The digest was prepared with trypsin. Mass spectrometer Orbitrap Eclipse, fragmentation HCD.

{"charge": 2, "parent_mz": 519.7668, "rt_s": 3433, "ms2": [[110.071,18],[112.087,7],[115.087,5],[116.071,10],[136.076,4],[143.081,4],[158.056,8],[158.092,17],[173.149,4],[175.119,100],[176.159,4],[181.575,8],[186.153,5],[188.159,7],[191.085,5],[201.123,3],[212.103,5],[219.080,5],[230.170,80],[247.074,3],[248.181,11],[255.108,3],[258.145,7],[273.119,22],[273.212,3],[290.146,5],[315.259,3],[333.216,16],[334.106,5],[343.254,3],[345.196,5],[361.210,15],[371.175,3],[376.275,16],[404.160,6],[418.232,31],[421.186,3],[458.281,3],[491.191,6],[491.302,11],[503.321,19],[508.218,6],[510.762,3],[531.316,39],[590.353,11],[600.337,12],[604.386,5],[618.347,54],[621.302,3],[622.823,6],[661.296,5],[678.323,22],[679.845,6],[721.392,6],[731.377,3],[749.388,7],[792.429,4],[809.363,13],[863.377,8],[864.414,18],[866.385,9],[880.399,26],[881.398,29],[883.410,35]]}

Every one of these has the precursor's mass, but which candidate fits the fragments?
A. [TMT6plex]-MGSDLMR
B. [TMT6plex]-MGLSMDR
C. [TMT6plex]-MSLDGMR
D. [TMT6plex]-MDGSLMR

B, [TMT6plex]-MGLSMDR. For the b and y ions, the match counts are 6 for A, 12 for B, 4 for C and 4 for D.

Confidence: secure, 99%
What each peak is:
| m/z | ion |
|---|---|
| 175.119 | y1 |
| 230.170 | tag ion |
| 618.347 | b4 |
| 531.316 | b3 |
| 418.232 | b2 |
| 678.323 | y6 |
| 273.119 | y2-NH3 |
| 503.321 | a3 |
| 864.414 | b6 |
| 158.092 | y1-NH3 |
| 333.216 | a1 |
| 361.210 | b1 |
| 600.337 | b4-H2O |
| 590.353 | a4 |
| 749.388 | b5 |
| 112.087 | imm. R-NH3 |
| 258.145 | GLS internal |
| 404.160 | y3-NH3 |
| 721.392 | a5 |
| 508.218 | y4 |
| 491.191 | y4-NH3 |
| 191.085 | SM-CO internal |
| 290.146 | y2 |
| 661.296 | y6-NH3 |
| 334.106 | SMD internal |
| 219.080 | SM internal |
| 421.186 | y3 |
| 247.074 | MD internal |
| 510.762 | parent-H2O²⁺ |
| 621.302 | y5 |
| 201.123 | LS internal |
| 731.377 | b5-H2O |